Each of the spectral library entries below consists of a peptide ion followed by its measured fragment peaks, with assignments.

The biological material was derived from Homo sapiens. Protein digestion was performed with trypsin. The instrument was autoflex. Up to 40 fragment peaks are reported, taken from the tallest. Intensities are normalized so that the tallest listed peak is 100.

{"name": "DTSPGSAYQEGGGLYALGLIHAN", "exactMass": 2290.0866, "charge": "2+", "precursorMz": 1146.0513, "mz": [454.242,466.299,520.260,550.286,552.304,604.270,616.252,619.323,624.341,668.457,706.875,737.422,739.427,750.373,763.374,779.318,808.464,908.377,924.537,959.913,971.530,994.497,994.516,994.992,995.457,1023.923,1028.535,1029.993,1036.420,1038.021,1063.531,1093.454,1136.525,1137.542,1148.007,1148.065,1148.596,1255.677,1257.688,1320.579], "h": [12,10,24,12,11,10,42,16,76,10,12,24,18,30,10,40,40,15,10,16,13,70,12,95,11,19,10,19,33,10,9,11,9,26,13,100,19,16,11,12], "ann": ["y4","","","","","int PGSAYQ","b7","","y6","","","y7","","","","b8","y8","","","","y9","y20++","","y20++ M+1","","","","","b10","y21++","","b11","","precursor-NH3++","","","","y13","","b14"]}
Assignment confidence: 99%